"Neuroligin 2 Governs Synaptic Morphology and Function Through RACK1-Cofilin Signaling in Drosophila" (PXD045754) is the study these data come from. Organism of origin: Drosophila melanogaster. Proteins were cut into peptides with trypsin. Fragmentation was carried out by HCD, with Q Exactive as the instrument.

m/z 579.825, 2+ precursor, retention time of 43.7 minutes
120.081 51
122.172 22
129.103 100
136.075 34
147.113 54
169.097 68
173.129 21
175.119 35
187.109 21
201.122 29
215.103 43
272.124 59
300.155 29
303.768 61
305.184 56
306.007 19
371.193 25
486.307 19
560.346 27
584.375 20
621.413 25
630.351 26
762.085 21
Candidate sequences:
1. VDGVDIAAISAK (prob. 90%)
Formula: C50H87N13O18
Monoisotopic mass: 1157.6292 Da
Bonds covered: 6 of 11
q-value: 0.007
Residues whose order the peaks leave open: V1-D2, D5-I6, A7-I9, S10-A11
Fragment assignments: 129.103 is y1-H2O | 147.113 is y1 | 187.109 is a2 | 201.122 is y2-NH3 | 215.103 is b2 | 272.124 is b3 | 300.155 is internal DIA | 305.184 is y3 | 371.193 is b4 | 560.346 is y6